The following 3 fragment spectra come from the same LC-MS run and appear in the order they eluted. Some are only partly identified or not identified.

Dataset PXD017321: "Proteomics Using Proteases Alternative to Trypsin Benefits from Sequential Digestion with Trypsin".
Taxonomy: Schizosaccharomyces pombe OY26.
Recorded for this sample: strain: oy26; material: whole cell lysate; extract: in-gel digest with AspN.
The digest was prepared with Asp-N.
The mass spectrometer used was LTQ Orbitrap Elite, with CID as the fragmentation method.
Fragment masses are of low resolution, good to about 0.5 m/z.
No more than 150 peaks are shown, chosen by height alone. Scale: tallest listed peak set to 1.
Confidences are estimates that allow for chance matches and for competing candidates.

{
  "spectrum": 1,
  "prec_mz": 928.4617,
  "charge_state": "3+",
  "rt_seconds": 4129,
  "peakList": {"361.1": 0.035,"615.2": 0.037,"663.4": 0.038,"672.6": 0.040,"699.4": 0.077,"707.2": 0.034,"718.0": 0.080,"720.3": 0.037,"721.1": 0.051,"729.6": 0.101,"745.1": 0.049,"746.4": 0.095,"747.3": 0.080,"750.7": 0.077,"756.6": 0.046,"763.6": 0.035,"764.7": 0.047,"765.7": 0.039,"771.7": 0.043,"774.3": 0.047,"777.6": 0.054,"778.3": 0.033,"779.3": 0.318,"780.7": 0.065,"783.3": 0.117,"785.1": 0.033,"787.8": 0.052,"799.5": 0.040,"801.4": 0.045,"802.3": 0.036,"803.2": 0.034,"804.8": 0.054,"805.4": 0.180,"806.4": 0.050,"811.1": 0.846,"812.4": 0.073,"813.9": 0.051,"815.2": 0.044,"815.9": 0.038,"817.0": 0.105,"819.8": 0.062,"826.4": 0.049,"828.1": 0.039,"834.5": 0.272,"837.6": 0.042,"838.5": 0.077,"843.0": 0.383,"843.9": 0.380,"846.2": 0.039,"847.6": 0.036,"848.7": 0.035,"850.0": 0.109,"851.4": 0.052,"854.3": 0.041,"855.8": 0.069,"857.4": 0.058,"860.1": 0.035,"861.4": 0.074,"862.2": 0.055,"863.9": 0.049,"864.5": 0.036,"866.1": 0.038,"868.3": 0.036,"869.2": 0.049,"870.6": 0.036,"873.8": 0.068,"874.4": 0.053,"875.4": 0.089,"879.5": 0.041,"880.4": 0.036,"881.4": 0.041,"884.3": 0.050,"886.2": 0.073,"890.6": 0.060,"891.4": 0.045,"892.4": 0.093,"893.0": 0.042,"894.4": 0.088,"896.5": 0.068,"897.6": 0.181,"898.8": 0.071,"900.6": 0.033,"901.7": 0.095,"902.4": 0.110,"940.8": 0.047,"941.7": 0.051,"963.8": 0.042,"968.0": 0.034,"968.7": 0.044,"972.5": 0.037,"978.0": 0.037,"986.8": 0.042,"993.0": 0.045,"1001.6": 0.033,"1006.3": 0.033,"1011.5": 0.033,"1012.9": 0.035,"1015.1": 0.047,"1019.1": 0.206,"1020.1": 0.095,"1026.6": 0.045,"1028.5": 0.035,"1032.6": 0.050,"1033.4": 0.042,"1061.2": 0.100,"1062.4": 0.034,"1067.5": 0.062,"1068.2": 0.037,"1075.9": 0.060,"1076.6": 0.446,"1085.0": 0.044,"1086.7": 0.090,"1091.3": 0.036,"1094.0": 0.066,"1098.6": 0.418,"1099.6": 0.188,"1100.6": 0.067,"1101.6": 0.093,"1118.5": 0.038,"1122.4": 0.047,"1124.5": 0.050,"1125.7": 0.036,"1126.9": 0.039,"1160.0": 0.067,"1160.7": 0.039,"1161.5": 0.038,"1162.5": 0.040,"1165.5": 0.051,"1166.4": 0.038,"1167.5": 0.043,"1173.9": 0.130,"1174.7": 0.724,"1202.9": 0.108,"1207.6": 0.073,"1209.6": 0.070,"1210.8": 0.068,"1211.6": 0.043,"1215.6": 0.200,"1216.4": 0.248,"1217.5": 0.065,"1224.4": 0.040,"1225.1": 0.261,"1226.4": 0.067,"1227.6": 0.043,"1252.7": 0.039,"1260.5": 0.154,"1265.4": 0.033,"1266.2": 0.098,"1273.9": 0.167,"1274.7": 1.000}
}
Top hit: DKAREVLC[Carbamidomethyl]QENNVQPVRNPVTVC[Carbamidomethyl]G selected as M+1
ID confidence: 80%
Runners-up: DKAREVLC[Carbamidomethyl]QENNVQPVRN[Deamidated]PVTVC[Carbamidomethyl]G [10%]
Fragment ions (top candidate):
699.4	b6
729.6	b12^2+
746.4	y7
779.3	b13^2+
783.3	b20^3+
812.4	b7
817.0	b21^3+
843.0	b14^2+
850.0	b22^3+
902.4	y8
972.5	b8
1001.6	y9
1019.1	b17^2+
1098.6	y10
1099.6	y10 iso1
1173.9	b20^2+
1215.6	b21-H2O^2+
1225.1	b21^2+

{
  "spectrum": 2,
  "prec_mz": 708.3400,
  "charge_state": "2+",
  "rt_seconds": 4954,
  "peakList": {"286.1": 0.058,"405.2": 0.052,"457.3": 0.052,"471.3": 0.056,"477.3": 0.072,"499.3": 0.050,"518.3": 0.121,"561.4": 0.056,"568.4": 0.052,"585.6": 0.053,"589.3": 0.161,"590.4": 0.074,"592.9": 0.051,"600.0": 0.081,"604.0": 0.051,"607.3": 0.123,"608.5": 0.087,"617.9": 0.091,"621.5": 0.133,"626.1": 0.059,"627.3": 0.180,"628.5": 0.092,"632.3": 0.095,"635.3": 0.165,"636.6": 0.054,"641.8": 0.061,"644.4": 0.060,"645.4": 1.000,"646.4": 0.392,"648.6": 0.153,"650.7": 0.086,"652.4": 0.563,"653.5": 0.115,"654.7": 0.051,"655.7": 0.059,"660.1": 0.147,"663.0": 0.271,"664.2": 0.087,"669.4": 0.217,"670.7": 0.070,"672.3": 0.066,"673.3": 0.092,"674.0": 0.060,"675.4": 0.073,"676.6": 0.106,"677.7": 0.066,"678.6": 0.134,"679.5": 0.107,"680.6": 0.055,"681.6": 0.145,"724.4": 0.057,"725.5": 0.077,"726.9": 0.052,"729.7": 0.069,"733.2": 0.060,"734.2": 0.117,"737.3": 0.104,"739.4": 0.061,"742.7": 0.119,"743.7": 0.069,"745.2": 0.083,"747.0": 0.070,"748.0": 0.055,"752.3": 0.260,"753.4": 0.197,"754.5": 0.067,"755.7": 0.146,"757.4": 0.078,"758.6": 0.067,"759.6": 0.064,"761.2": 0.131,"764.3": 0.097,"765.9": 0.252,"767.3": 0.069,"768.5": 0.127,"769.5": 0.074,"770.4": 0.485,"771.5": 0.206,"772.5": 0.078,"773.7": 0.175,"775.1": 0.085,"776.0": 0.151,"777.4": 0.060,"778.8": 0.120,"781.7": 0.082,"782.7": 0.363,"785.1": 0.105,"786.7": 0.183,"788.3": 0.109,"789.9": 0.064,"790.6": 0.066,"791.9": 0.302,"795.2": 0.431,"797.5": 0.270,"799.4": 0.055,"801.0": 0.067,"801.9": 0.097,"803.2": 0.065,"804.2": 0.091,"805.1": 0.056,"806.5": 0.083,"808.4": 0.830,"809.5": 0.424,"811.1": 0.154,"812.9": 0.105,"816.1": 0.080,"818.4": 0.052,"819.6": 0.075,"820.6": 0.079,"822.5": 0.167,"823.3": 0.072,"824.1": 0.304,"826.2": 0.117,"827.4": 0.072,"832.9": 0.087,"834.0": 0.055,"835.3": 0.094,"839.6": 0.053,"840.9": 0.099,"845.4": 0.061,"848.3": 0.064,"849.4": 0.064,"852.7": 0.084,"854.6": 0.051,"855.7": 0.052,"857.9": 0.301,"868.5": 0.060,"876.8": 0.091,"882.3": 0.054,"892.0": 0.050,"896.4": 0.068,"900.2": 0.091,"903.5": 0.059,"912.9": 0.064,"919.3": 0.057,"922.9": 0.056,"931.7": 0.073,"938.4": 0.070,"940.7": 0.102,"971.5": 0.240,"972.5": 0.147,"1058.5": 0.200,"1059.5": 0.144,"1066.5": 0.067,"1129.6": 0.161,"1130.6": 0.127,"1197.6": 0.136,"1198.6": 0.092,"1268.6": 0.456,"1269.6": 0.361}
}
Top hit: DGIASYYPAKMAQ selected as M+1
ID confidence: 99%
Fragment ions:
286.1	b3
477.3	y4
589.3	b6-H2O
590.4	b6-H2O iso1
607.3	b6
645.4	y6
646.4	y6 iso1
752.3	b7-H2O
770.4	b7
771.5	b7 iso1
808.4	y7
809.5	y7 iso1
849.4	b8-H2O
938.4	b9
971.5	y8
972.5	y8 iso1
1058.5	y9
1059.5	y9 iso1
1066.5	b10
1129.6	y10
1130.6	y10 iso1
1197.6	b11
1198.6	b11 iso1
1268.6	b12
1269.6	b12 iso1

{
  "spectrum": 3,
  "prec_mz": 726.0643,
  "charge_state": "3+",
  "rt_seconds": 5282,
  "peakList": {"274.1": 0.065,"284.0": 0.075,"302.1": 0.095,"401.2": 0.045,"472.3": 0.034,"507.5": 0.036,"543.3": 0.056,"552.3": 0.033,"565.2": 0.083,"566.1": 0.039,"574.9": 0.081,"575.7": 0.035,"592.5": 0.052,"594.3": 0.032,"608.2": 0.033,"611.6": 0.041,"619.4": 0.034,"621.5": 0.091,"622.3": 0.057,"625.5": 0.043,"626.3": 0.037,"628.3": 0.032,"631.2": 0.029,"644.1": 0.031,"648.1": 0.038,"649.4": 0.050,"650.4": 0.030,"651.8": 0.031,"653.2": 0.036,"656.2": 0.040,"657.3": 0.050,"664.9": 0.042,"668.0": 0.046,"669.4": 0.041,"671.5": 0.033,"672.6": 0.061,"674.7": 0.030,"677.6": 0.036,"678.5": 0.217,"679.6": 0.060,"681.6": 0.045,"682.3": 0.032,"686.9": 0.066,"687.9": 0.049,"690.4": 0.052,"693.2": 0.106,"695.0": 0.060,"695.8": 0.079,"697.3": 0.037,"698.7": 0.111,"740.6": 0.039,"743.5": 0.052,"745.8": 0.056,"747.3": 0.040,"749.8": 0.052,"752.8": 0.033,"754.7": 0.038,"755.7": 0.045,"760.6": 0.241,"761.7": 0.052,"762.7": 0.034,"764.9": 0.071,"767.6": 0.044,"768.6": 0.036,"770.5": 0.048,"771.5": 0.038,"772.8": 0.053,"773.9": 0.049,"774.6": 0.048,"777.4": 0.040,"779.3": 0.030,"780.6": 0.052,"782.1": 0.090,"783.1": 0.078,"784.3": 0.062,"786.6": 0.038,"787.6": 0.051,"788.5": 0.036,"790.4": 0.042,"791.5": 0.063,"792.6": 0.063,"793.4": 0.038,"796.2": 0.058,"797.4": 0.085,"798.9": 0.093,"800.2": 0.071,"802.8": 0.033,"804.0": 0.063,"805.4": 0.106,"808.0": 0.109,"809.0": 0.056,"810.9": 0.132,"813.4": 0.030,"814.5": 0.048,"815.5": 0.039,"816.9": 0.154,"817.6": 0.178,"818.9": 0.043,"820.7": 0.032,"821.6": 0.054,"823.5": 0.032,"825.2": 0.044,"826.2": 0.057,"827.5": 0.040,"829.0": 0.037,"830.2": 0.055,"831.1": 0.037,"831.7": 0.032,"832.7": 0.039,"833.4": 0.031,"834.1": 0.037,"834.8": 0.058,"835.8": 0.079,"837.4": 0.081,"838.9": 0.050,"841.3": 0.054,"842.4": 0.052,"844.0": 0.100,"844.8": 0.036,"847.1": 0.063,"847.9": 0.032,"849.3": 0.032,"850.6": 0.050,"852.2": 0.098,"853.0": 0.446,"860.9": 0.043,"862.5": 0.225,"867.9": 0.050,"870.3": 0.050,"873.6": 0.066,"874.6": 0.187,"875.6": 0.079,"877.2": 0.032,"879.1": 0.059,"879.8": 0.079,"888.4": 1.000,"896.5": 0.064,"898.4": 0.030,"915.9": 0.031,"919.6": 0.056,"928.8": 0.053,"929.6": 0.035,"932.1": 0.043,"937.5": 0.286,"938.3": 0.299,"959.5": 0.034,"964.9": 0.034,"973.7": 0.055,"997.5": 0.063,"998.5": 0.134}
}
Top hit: DWVAALLNSGKTKISSQQTK selected as M+1
ID confidence: 95%
Fragment ions:
302.1	b2
401.2	b3
472.3	b4
543.3	b5
574.9	y10^2+
678.5	y6
679.6	y6 iso1
693.2	b13^2+
760.6	y14^2+
808.0	y15-H2O^2+
816.9	y15^2+
888.4	y17^2+
937.5	y18^2+